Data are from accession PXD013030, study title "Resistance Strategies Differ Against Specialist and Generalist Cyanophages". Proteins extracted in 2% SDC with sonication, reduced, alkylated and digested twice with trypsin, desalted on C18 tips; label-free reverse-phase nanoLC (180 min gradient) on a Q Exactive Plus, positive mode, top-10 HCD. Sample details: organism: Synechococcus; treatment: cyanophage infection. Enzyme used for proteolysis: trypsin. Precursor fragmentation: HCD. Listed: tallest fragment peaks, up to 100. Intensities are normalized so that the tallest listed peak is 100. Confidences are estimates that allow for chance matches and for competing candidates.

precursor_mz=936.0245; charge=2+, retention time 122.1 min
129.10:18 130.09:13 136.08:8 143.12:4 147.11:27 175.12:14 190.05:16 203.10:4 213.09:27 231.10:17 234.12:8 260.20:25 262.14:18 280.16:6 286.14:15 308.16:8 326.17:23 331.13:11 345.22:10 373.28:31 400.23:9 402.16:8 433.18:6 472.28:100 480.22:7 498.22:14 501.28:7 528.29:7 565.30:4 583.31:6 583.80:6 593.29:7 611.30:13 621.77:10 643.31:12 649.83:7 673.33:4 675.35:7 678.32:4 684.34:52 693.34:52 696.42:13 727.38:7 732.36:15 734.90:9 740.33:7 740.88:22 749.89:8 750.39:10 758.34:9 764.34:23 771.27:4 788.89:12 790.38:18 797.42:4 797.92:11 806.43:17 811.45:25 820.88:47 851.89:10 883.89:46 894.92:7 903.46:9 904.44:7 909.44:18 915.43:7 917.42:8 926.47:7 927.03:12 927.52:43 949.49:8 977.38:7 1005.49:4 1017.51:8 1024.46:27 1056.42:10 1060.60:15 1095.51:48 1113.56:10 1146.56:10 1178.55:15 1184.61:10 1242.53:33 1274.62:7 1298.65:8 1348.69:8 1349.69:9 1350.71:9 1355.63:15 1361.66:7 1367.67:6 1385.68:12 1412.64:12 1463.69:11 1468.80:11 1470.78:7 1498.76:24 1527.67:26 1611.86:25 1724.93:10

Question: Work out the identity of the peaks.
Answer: 129.10 -> y1-H2O | 130.09 -> y1-NH3 | 147.11 -> y1 | 260.20 -> y2 | 286.14 -> int GID | 373.28 -> y3 | 583.80 -> b11-H2O++ | 649.83 -> b12++ | 684.34 -> b13-H2O++ | 693.34 -> b13++ | 696.42 -> b6 | 740.88 -> b14-H2O++ | 749.89 -> b14++ | 750.39 -> b14++ iso1 | 797.42 -> b15-H2O++ | 797.92 -> b15-NH3++ | 806.43 -> b15++ | 811.45 -> b7 | 927.52 -> parent-NH3++ | 1060.60 -> y10 | 1113.56 -> b10 | 1184.61 -> b11 | 1298.65 -> b12 | 1367.67 -> b13-H2O | 1385.68 -> b13 | 1498.76 -> b14 | 1611.86 -> b15 | 1724.93 -> b16

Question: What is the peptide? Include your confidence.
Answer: RLQQGIDNSTANSILIK
ID confidence: 99%